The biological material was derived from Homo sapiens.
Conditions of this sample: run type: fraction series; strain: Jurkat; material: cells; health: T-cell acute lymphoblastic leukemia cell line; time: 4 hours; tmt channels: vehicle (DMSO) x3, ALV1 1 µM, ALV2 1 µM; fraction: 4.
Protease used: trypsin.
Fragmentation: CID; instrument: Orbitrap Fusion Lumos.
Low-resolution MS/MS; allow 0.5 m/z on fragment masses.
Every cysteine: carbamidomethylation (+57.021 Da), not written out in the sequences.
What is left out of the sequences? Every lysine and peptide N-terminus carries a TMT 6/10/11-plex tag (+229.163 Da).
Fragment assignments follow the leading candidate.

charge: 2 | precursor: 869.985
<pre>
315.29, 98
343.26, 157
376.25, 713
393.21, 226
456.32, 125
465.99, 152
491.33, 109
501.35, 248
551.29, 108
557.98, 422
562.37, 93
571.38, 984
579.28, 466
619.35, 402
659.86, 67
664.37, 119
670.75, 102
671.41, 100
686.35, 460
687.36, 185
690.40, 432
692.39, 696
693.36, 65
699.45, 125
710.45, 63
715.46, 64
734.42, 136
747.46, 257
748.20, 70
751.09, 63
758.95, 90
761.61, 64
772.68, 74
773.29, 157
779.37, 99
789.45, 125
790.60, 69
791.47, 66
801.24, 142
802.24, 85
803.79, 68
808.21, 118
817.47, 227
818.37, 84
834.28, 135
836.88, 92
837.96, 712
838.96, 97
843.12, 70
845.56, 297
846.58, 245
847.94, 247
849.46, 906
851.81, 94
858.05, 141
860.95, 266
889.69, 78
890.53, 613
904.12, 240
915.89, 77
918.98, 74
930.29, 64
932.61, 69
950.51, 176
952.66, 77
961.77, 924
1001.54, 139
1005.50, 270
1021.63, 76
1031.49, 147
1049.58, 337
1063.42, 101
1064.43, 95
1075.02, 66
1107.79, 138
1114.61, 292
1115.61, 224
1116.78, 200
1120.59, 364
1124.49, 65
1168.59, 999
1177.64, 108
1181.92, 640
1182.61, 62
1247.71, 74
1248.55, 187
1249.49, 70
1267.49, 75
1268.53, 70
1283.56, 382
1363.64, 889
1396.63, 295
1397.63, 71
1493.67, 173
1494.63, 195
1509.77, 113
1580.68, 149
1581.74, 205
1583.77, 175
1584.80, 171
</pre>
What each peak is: y1 = 376.25, y2 = 491.33, y3 = 562.37, y4 = 619.35, y5 = 690.40, y6 = 789.45, y7 = 890.53, y8 = 1005.50, y9 = 1168.59, y10 = 1283.56, y11 = 1396.63, b1 = 343.26, b2 = 456.32, b3 = 571.38, b4 = 734.42, b5 = 849.46, b6 = 950.51, b7 = 1049.58, b8 = 1120.59, b9 = 1177.64, b10 = 1248.55, b11 = 1363.64, b6-18 = 932.61, b7-18 = 1031.49, a1 = 315.29, a7 = 1021.63, precursor-18^2+ = 860.95, y6 isotope = 790.60, b10 isotope = 1249.49, y11 isotope = 1397.63
Leading candidate: LLDYDTVAGADK (99%)
Modified residues: only the fixed ones
Calculated monoisotopic mass: 1737.9555 Da
Protein match: Splicing factor 3B subunit 3 (SF3B3, Q15393)
Protein's organism: Homo sapiens